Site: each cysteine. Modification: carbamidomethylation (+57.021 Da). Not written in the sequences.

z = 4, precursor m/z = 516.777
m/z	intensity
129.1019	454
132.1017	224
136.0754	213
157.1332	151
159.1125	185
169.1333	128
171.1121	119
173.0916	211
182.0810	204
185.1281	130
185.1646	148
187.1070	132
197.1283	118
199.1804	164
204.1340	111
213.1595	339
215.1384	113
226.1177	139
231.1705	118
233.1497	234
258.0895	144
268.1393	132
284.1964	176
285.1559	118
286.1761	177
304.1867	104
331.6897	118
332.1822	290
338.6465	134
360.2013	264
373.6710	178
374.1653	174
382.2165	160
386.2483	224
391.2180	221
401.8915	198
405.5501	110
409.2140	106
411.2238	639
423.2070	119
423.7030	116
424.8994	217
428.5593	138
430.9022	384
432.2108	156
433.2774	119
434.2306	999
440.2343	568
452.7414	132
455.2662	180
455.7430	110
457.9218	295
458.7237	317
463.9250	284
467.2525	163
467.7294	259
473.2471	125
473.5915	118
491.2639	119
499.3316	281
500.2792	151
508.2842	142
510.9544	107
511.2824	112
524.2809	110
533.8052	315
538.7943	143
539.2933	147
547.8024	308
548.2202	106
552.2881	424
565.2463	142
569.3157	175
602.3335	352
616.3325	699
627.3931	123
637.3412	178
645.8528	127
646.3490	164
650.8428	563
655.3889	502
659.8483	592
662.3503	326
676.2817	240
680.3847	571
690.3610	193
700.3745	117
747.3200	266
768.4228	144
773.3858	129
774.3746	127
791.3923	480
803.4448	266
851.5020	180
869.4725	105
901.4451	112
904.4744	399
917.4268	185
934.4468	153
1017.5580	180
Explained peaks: 129.10 -> y1-18, 187.11 -> y2-17, 204.13 -> y2, 284.20 -> internal VAI, 338.65 -> b6-17^2+, 373.67 -> b7-18^2+, 374.17 -> b7-17^2+, 423.21 -> b8-18^2+, 432.21 -> b8^2+, 433.28 -> y4, 452.74 -> y8^2+, 458.72 -> b9-18^2+, 467.73 -> b9^2+, 500.28 -> y9-18^2+, 548.22 -> b5-17, 565.25 -> b5, 662.35 -> y6, 676.28 -> b6-17, 747.32 -> b7-17, 773.39 -> y7-18, 791.39 -> y7, 904.47 -> y8, 917.43 -> b9-17, 934.45 -> b9, 1017.56 -> y9
Call: QQGHNQAVAILLENDTKGK (confident)
Mods: none | Theoretical neutral mass: 2063.0760 Da | Bond coverage: 9 of 18 | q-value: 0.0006 | From protein: Ankyrin-2 (ANK2, Q01484) | Residues: 172-190 | Species: Homo sapiens | Observed mass: 2063.079 Da | Residues the ladder does not order: Q1-N5, Q6-V8, N14-D15, T16-K17, G18-K19

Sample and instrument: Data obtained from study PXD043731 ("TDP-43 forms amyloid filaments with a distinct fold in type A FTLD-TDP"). Sample organism: Homo sapiens. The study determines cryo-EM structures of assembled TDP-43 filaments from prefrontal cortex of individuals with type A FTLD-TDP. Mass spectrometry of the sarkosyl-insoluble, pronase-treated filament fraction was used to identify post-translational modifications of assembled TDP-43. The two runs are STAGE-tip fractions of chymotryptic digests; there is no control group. Digestion enzyme: chymotrypsin. Mass spectrometer Orbitrap Eclipse, fragmentation HCD.